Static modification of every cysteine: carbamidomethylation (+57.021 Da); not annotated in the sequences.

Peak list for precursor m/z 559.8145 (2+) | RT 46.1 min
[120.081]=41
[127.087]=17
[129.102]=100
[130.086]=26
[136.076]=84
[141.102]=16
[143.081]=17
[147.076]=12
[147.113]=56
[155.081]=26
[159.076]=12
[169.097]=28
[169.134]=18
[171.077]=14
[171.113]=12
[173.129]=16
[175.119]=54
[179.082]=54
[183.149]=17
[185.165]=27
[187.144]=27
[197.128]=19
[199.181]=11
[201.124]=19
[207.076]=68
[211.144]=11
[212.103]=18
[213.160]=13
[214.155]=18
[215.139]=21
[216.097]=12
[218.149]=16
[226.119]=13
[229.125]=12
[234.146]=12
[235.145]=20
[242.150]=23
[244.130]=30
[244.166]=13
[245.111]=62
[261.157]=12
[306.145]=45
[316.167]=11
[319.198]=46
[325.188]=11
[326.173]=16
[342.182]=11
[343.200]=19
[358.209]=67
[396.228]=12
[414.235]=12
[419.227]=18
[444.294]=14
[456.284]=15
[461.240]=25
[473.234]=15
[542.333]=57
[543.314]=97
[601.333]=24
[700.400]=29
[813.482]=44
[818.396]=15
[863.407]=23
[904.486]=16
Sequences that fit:
* (carb)-YVLVKDPNK 90%
Mass error: +1.2 ppm | Share of listed intensity explained: 41% | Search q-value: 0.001 | Residues the ladder does not order: none
Fragment assignments: y1 = 147.11 | y2 = 261.16 | y3 = 358.21 | y4 = 473.23 | y5 = 601.33 | y6 = 700.40 | y7 = 813.48 | b1 = 207.08 | b2 = 306.15 | b3 = 419.23 | y1-H2O = 129.10 | y1-NH3 = 130.09 | y2-NH3 = 244.13 | a1 = 179.08 | int(VKD) = 343.20 | int(LVKD) = 456.28 | Imm-Y = 136.08

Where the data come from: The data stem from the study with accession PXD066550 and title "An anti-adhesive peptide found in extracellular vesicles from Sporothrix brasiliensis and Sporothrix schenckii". Origin (species): Sporothrix sp. The sample was digested using trypsin. Tandem mass spectra were obtained on Orbitrap Exploris 480 by means of HCD fragmentation.